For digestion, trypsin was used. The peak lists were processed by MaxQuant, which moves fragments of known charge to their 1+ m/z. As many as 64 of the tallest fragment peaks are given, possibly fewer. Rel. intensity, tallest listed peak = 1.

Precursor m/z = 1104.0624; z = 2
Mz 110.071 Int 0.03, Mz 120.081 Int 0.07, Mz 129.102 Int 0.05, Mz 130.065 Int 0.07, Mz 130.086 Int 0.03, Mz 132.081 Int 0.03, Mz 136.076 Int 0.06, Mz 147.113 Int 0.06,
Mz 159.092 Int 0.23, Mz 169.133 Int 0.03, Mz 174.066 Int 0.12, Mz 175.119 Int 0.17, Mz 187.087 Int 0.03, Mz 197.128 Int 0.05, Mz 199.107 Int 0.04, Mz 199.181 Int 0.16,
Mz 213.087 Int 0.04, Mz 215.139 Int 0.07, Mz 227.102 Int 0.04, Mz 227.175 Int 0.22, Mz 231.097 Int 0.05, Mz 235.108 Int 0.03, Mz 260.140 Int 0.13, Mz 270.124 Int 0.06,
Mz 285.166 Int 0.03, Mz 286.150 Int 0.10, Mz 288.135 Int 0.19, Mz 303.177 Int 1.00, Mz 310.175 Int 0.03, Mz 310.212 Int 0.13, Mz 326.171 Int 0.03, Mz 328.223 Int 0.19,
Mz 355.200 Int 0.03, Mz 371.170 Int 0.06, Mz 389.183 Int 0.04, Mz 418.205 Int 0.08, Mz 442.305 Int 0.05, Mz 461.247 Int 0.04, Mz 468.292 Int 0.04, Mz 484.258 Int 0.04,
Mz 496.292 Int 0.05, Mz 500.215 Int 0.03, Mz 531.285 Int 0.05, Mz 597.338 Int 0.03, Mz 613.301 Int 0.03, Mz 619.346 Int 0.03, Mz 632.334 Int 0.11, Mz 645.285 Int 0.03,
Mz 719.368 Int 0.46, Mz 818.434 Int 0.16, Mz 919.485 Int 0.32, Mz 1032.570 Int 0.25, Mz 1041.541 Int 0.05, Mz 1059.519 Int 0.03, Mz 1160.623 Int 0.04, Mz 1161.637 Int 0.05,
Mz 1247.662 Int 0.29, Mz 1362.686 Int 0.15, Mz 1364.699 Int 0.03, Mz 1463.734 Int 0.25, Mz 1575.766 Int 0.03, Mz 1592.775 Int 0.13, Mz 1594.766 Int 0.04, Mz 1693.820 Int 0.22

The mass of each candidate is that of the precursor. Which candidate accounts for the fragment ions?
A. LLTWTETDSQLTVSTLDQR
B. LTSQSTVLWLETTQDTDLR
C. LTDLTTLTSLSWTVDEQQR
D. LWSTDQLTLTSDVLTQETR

The peptide is LLTWTETDSQLTVSTLDQR (A). Matched b and y ion counts: 17 for A, 2 for B, 3 for C and 1 for D.

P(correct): 0.99
Fragment assignments: 159.092 [Imm-W], 175.119 [y1], 197.128 [int. LT-18], 199.181 [a2], 213.087 [int. TE-18], 215.139 [int. LT], 227.175 [b2], 231.097 [int. TE], 260.140 [int. TW-28], 270.124 [int. TW-18], 285.166 [y2-18], 286.150 [y2-17], 288.135 [int. TW], 303.177 [y2], 310.212 [b3-18], 328.223 [b3], 371.170 [int. TWT-18], 389.183 [int. TWT], 418.205 [y3], 496.292 [b4-18], 531.285 [y4], 597.338 [b5-18], 632.334 [y5], 719.368 [y6], 818.434 [y7], 919.485 [y8], 1032.570 [y9], 1160.623 [y10], 1247.662 [y11], 1362.686 [y12], 1463.734 [y13], 1592.775 [y14], 1693.820 [y15]